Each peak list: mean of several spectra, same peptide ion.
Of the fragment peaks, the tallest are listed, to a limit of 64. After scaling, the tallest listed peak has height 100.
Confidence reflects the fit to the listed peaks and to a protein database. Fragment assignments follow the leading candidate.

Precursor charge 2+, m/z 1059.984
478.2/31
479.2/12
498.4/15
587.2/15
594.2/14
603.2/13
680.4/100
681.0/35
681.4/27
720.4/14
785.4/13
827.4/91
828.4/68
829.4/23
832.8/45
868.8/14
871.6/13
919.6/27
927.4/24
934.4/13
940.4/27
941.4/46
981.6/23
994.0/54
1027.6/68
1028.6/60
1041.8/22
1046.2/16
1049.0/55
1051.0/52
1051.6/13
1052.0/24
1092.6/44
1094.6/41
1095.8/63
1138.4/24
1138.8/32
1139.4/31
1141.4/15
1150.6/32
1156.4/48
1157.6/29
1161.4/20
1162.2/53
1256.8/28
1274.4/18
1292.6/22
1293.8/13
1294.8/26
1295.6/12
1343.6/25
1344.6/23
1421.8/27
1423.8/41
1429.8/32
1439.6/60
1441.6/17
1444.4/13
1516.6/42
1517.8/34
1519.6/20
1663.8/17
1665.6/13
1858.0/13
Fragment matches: 478.2 y4, 680.4 y6 +SD, 827.4 y7 +F, 940.4 y8 +L, 1027.6 y9 +S, 1156.4 y10 +E, 1429.8 y12 +SW, 1516.6 y13 +S, 1663.8 y14 +F, 832.8 y14++, 603.2 b5, 1092.6 b9, 1292.6 b11 +SL, 1439.6 b12 +F, 1421.8 b12-H2O, 1858.0 b16 or y16-H2O, 1051.0 p-H2O++, 479.2 y4 M+1, 1157.6 y10 M+1
Matches:
1. DQVLFSSWESLFSDSESR 99%
PTMs: none
Chemical formula: C93H135N23O34
Monoisotopic mass: 2117.9542 Da
Matched intensity: 39%
Bonds covered: 9 of 17

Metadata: Species: Danio rerio. Frag. method: CID. MS2 resolution: low (0.5 m/z tolerance).